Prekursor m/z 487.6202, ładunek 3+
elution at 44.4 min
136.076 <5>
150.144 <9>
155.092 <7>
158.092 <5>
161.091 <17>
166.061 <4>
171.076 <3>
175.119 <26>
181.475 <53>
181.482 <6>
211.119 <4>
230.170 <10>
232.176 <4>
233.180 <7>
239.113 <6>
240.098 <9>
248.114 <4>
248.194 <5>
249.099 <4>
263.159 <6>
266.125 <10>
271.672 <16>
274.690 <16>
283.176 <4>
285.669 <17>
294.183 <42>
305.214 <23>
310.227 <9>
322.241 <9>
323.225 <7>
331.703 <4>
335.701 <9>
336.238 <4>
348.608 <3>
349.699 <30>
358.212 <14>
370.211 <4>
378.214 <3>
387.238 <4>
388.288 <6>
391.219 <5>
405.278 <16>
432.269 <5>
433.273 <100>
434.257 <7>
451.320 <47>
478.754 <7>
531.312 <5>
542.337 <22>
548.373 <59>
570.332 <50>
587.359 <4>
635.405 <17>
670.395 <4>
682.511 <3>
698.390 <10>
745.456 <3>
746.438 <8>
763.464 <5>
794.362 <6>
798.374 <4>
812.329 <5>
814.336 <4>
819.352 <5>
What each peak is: 451.320 y1 +K[TMTpro], 548.373 y2 +P, 274.690 y2++, 635.405 y3 +S, 763.464 y4 +Q, 433.273 b1 +[TMTpro]-Q, 570.332 b2 +H, 285.669 b2++, 698.390 b3 +Q, 349.699 b3++, 745.456 y4-H2O, 746.438 y4-NH3, 405.278 a1, 542.337 a2, 670.395 a3, 266.125 internal HQ, 305.214 intact tag
Leading candidate: [TMTpro]-QHQQSPK[TMTpro] (prob. 0.99)
Formula: C51[13C]14H107N15[15N]4O18; Precursor error: -0.3 ppm; Intensity explained: 53%; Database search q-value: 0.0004; Neutral mass: 1459.839 Da; Order taken from the database: none

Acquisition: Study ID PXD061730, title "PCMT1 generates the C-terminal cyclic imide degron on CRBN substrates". Species listed for the study: Homo sapiens and Mus musculus. Sample details: run type: fraction series; material: hippocampus; tmt channels: wild type and Crbn knockout mice (4 each); fraction: 7. The peptides come from proteins digested with trypsin. The fragmentation method was HCD, and the measurements were made on Orbitrap Eclipse.